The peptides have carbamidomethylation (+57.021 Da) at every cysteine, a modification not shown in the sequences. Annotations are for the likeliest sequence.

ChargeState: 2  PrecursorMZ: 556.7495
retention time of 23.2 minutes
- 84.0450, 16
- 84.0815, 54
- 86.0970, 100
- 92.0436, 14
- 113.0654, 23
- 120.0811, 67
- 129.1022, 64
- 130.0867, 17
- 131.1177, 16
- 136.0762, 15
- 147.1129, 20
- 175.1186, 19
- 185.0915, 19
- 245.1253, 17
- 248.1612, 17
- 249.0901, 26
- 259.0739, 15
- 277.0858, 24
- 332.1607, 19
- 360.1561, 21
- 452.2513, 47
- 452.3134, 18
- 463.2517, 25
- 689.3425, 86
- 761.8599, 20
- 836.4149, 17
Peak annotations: [(147.1129, "y1"), (248.1612, "y2"), (463.2517, "y4"), (689.3425, "y6"), (836.4149, "y7"), (277.0858, "b2"), (129.1022, "y1-H2O"), (130.0867, "y1-NH3"), (259.0739, "b2-H2O"), (360.1561, "b3-CH4SO"), (249.0901, "a2"), (84.0450, "immonium E-H2O"), (84.0815, "immonium K-NH3"), (120.0811, "immonium F")]
Plausible peptides: {"M(ox)EFPESQTK": "almost certain"}
Molecular formula: C47H73N11O18S
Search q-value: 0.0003
Species: Homo sapiens
Precursor neutral mass: 1111.484 Da

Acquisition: Organism(s): Homo sapiens. Conditions of this sample: strain: Flp-In T-REx HEK293; material: cell lysate; genotype: stable expression of EGFP-CALCOCO1; treatment: bait: EGFP-CALCOCO1; extract: GFP immunoprecipitate. Protein cleavage by trypsin. The fragmentation method was HCD, and the measurements were made on Q Exactive.